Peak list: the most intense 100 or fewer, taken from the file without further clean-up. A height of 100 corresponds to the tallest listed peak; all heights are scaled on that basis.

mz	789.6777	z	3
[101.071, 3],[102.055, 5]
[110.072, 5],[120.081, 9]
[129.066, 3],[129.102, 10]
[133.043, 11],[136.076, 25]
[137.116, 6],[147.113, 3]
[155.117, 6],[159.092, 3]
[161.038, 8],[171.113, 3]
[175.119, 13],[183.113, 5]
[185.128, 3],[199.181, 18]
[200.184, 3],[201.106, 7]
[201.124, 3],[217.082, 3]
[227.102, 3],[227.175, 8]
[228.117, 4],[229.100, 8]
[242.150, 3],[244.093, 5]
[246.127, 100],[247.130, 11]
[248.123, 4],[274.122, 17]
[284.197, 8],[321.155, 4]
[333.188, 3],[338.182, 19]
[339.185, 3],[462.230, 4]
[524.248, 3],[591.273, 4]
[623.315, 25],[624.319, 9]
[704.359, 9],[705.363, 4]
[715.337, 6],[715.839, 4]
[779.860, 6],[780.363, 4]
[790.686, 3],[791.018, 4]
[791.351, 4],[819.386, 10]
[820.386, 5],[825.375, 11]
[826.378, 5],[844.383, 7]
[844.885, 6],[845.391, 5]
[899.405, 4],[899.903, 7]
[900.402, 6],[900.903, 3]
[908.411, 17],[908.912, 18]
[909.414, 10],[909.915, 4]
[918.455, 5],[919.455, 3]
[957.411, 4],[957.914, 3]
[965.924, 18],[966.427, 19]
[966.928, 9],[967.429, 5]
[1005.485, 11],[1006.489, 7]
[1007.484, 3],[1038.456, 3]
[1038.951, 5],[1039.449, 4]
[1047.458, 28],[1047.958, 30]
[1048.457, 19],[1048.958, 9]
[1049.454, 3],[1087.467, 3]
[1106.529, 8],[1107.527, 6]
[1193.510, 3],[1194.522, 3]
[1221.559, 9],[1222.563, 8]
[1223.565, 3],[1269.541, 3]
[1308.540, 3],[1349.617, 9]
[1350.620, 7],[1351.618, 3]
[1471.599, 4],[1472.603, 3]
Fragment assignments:
  175.119 y(1)
  338.182 y(2)
  524.248 y(4)
  623.315 y(5)
  825.375 y(7)
  1087.467 y(9)
  715.337 y(12)++
  779.860 y(13)++
  844.383 y(14)++
  908.411 y(15)++
  965.924 y(16)++
  1047.458 y(17)++
  274.122 b(2)
  321.155 y(2)-NH3
  899.405 y(15)-H2O++
  899.903 y(15)-NH3++
  957.411 y(16)-NH3++
  1038.456 y(17)-H2O++
  1038.951 y(17)-NH3++
  133.043 a(1)
  246.127 a(2)
  217.082 int. ES
  244.093 int. N[Deamidated]Q
  101.071 Q immonium
  102.055 E immonium
  120.081 F immonium
  136.076 Y immonium
  247.130 a(2) isotope
  339.185 y(2) isotope
  624.319 y(5) isotope
  715.839 y(12)++ isotope
  780.363 y(13)++ isotope
  826.378 y(7) isotope
  844.885 y(14)++ isotope
  845.391 y(14)++ 2nd isotope
  900.402 y(15)-NH3++ isotope
  900.903 y(15)-NH3++ 2nd isotope
  908.912 y(15)++ isotope
  909.414 y(15)++ 2nd isotope
  909.915 y(15)++ 3rd isotope
  957.914 y(16)-NH3++ isotope
  966.427 y(16)++ isotope
  966.928 y(16)++ 2nd isotope
  967.429 y(16)++ 3rd isotope
  1039.449 y(17)-NH3++ isotope
  1047.958 y(17)++ isotope
  1048.457 y(17)++ 2nd isotope
  1048.958 y(17)++ 3rd isotope
Likeliest peptide: C[Carbamidomethyl]IYN[Deamidated]QEESVRFDSDVGEYR
How sure: 98%
Also possible: none
Modifications: carbamidomethylation on C1 and deamidation on N4
Formula: C100H147N27O38S
Intensity explained: 67%
Cleavages seen: 12 of 18

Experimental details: Sample: Homo sapiens. Conditions of this sample: material: breast tumour tissue (FFPE) spiked with super-SILAC mix. Ions fragmented via HCD.